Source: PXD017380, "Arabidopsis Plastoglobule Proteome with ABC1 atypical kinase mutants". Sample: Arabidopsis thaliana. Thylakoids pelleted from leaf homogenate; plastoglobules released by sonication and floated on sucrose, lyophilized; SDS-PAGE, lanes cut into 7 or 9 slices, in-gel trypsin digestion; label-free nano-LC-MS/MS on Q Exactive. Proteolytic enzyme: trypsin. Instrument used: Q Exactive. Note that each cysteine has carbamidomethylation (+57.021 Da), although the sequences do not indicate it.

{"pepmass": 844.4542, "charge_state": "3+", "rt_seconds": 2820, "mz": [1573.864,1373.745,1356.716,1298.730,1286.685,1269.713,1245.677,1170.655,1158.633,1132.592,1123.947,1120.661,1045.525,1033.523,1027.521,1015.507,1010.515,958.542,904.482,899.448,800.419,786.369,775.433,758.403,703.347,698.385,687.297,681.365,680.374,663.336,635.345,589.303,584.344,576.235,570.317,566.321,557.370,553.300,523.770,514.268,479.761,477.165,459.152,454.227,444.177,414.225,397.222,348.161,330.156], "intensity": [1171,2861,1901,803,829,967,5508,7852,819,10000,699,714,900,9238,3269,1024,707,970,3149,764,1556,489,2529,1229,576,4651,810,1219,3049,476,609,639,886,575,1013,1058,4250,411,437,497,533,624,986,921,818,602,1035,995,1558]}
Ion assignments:
mz,ion
557.370,y5
775.433,y6
904.482,y7
1033.523,y8
1132.592,y9
1245.677,y10
1373.745,y11
1573.864,y13
584.344,b6
698.385,b7
1045.525,b10
1158.633,b11
1286.685,b12
758.403,y6-NH3
1015.507,y8-H2O
1356.716,y11-NH3
454.227,b5-NH3
566.321,b6-H2O
680.374,b7-H2O
681.365,b7-NH3
1027.521,b10-H2O
459.152,internal EEW[+31.9898]-H2O
477.165,internal EEW[+31.9898]
576.235,internal VEEW[+31.9898]
589.303,internal PYSIQ
Candidate sequences: {"QTLAGLNPYSIQLVEEW[+31.9898]PLISK": "probable, 90%"}
Molecular formula: C116H183N27O36; Mass error: +3.5 ppm; Share of listed intensity explained: 71%; Backbone bonds with an ion: 11 of 21; Precursor neutral mass: 2530.341 Da